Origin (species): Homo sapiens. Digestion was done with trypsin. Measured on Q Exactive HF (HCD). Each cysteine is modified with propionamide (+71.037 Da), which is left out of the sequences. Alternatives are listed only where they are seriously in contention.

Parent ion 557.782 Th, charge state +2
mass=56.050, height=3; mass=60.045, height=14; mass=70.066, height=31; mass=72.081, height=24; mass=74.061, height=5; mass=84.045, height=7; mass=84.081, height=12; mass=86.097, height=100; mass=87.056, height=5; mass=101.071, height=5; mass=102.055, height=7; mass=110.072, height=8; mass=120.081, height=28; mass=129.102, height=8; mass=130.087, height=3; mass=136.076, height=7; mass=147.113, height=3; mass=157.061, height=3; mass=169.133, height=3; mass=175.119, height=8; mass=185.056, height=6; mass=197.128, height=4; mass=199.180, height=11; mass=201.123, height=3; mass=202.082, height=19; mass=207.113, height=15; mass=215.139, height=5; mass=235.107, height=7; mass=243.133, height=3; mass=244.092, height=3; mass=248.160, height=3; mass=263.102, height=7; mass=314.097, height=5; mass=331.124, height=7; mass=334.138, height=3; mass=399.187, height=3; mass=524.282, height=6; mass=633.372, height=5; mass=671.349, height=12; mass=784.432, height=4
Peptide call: SNELFTTFR
Confidence: 0.99
Not ruled out: n/a
Formula: C50H75N13O16 | Intensity explained: 59% | Backbone bonds with an ion: 5 of 8 | Species: Homo sapiens | Neutral mass: 1113.549 Da | Order not shown by the fragments: S1-N2, T6-F8
Peak identities:
* 175.119 = y1+
* 524.282 = y4+
* 671.349 = y5+
* 784.432 = y6+
* 202.082 = b2+
* 331.124 = b3+
* 185.056 = b2-NH3+
* 314.097 = b3-NH3+
* 60.045 = a1+
* 215.139 = internal EL-CO
* 243.133 = internal EL
* 244.092 = internal NE
* 74.061 = imm. T
* 84.045 = imm. E-H2O
* 86.097 = imm. L/I
* 87.056 = imm. N
* 102.055 = imm. E
* 120.081 = imm. F